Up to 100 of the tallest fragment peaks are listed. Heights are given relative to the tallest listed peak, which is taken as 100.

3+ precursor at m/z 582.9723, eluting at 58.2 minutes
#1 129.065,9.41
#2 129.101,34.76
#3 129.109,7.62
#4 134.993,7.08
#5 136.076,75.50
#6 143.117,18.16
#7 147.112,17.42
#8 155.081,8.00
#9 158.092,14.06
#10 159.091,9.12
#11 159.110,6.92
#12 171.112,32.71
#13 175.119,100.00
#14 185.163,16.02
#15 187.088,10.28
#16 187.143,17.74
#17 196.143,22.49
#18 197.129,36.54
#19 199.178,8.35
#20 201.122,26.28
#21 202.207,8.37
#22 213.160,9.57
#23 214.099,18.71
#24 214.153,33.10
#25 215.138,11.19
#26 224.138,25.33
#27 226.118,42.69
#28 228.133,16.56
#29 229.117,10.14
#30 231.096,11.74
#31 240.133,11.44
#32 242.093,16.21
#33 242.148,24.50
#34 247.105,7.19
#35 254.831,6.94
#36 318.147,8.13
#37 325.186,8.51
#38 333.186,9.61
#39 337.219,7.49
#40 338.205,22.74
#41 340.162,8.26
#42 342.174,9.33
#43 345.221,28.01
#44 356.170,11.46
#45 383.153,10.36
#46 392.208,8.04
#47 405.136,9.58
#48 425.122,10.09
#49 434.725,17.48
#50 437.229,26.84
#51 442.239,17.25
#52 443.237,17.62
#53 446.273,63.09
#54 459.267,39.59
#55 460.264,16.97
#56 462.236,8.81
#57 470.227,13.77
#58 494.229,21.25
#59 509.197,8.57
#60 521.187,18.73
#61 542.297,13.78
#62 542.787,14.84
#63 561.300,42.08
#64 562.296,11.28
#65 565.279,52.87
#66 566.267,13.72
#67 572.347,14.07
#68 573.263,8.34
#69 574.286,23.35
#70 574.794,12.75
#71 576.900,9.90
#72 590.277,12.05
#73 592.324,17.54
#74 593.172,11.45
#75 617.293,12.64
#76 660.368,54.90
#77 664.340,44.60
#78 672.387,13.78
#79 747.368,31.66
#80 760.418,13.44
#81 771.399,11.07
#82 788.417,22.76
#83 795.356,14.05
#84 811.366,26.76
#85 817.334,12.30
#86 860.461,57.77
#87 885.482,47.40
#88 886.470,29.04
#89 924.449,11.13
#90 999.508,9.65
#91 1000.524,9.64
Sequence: LGAYTEINPQVDTGIR
Probability: 99%
Lower-ranked matches: nothing close
Elemental formula: C76H123N21O26
Precursor error: +0.1 ppm
Share of listed intensity explained: 36%
Precursor neutral mass: 1745.895 Da
Residues whose order the peaks leave open: L1-G2, Y4-I7, G14-I15
Identified fragments: {"175.119": "y1", "136.076": "immonium Y", "446.273": "y4", "660.368": "y6", "885.482": "y8", "561.300": "y5", "214.153": "a3", "171.112": "b2", "345.221": "y3", "224.138": "b3-H2O", "242.148": "b3", "788.417": "y7", "143.117": "a2", "443.237": "y8^2+", "434.725": "y8-NH3^2+", "158.092": "y1-NH3", "617.293": "b6-H2O", "771.399": "y7-NH3", "999.508": "y9", "325.186": "int. INP", "340.162": "int. NPQ"}

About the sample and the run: The protease used was trypsin. Instrument used: Q Exactive. Fragmentation used: HCD.